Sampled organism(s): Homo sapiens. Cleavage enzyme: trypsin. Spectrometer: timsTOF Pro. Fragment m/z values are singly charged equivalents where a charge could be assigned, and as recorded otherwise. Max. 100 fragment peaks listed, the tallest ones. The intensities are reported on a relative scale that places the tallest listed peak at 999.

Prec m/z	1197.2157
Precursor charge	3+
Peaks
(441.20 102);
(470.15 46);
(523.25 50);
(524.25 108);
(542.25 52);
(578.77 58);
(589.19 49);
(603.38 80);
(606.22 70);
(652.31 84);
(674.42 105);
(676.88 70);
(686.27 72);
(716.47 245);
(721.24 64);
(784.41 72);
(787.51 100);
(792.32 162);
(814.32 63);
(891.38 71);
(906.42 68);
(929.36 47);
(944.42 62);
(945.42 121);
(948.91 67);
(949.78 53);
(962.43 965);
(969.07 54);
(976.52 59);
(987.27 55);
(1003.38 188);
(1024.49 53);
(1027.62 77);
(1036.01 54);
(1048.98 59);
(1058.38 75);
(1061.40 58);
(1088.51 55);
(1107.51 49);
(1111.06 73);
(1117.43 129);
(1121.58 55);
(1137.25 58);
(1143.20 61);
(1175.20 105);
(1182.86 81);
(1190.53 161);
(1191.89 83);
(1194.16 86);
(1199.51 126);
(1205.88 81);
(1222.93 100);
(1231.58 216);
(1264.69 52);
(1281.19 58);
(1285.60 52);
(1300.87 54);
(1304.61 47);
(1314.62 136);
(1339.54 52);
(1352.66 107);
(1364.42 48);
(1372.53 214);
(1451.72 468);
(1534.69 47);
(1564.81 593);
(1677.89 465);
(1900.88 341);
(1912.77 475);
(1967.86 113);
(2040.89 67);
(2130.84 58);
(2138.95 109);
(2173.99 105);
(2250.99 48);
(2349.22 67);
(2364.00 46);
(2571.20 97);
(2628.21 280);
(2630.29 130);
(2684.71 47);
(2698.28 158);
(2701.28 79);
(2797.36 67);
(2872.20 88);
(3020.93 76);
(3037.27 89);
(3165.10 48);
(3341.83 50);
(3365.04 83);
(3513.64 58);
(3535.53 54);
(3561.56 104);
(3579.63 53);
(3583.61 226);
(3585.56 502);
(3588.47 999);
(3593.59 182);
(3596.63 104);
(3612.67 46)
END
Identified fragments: 523.25: y5, 814.32: y7, 929.36: y8, 1058.38: y9, 686.27: y12 2+, 1912.77: y17, 2138.95: y19, 2628.21: y24, 1314.62: y24 2+, 606.22: b6, 792.32: b8, 891.38: b9, 962.43: b10, 1352.66: b14, 1451.72: b15, 1564.81: b16, 1677.89: b17, 944.42: b10-H2O, 441.20: int(PDVE), 542.25: int(PDVET), 603.38: int(PPPVVL)
Interpretation: C[+57.0215]SGTEASVVAPPPVVLLPDVETPSEEDC[+57.0215]MFGN[+0.9840]GK
How sure: very likely
PTMs: carbamidomethylation on C1, carbamidomethylation on C28 and deamidation on N32; Elemental formula: C153H241N37O56S3; Monoisotopic mass: 3588.6310 Da; Mass error: -1.6 ppm; Bond coverage: 13 of 33; Protein: Plasminogen (PLG, P00747); Organism: Homo sapiens; Neutral mass: 3588.625 Da; Order not fixed by the main ion series: C1-A6, S7-V8, P11-V14, P18-T22, P23-E25, C28-M29, F30-K34